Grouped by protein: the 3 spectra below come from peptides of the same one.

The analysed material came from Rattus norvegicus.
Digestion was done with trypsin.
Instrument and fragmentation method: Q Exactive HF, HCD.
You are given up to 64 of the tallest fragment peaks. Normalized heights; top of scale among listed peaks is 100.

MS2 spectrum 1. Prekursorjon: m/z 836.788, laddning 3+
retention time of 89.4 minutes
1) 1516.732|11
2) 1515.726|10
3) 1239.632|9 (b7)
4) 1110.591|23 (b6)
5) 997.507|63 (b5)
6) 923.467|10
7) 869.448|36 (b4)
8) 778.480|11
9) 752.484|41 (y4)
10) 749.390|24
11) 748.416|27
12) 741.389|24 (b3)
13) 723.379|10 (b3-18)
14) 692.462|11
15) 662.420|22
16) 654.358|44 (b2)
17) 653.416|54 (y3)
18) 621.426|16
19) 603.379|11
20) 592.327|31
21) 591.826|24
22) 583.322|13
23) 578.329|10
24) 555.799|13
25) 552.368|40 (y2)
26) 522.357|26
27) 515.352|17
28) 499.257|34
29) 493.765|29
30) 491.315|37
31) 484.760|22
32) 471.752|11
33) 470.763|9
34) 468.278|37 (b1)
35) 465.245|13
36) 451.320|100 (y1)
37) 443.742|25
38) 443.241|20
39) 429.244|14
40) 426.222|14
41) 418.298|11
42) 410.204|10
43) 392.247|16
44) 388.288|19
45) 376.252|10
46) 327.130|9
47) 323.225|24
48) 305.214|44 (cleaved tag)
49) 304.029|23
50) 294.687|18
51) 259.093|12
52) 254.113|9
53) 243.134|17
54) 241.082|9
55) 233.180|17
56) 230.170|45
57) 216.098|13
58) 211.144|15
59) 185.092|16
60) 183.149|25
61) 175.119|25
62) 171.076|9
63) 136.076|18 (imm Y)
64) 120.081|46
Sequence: (+304.21)-YWSQQIEESTTVVTTK(+304.21)
Estimated probability: 99%

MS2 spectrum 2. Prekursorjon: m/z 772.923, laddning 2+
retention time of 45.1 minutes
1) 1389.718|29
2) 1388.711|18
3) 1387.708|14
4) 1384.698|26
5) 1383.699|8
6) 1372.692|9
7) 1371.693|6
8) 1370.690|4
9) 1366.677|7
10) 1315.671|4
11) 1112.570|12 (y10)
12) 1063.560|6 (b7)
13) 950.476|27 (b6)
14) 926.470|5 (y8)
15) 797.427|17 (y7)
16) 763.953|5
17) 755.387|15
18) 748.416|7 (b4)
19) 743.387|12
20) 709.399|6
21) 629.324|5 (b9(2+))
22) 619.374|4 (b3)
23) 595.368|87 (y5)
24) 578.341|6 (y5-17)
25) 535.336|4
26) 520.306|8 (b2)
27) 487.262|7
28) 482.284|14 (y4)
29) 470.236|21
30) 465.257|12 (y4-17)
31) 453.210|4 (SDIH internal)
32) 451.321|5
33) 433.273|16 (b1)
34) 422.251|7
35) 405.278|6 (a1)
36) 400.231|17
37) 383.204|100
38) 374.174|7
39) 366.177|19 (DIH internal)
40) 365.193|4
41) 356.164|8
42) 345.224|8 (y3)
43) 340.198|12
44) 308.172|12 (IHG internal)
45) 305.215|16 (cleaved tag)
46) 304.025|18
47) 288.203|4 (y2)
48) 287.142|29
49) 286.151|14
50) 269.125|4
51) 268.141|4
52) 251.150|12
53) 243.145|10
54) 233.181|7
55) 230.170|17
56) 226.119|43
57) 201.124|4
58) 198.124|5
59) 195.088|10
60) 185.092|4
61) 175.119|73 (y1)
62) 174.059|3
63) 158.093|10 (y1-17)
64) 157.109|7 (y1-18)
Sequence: (+304.21)-QSVESDIHGLR
Estimated probability: 99%

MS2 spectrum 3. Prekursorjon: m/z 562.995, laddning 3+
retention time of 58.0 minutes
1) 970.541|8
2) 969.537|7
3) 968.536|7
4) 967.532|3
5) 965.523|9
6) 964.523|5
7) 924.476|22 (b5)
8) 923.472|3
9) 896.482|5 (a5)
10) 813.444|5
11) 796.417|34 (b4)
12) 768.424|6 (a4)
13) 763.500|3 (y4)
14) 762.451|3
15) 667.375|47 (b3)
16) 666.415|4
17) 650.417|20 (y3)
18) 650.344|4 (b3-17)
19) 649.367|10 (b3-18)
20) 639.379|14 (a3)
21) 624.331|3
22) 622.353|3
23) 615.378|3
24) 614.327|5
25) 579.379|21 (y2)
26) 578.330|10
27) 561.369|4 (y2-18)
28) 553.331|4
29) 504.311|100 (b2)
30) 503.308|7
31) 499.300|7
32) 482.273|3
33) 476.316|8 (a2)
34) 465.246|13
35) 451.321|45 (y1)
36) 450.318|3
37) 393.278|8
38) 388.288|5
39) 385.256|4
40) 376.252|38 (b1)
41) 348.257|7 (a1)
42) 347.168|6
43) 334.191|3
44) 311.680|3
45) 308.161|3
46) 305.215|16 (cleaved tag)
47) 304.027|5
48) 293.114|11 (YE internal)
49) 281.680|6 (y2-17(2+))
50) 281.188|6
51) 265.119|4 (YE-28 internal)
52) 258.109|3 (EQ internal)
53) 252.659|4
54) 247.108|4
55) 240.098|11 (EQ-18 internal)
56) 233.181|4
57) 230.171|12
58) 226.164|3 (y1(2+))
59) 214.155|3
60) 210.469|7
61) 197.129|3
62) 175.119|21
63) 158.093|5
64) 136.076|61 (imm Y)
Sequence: (+304.21)-AQYEQLAQK(+304.21)
Estimated probability: 99%
Probable second peptide in the scan: (+304.21)-C(+57.02)LALATHDNPLR (3+, m/z 562.31): 175.119: y1, 385.256: y3, 499.300: y4, 578.330: b2, 614.327: y5, 762.451: b4, 923.472: y8

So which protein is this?
Keratin, type I cytoskeletal 18 (Krt18, Q5BJY9).

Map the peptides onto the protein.
QSVESDIHGLR (169-179), AQYEQLAQK (247-255), YWSQQIEESTTVVTTK (263-278).

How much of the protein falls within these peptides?
Coverage 9% (36/423 residues).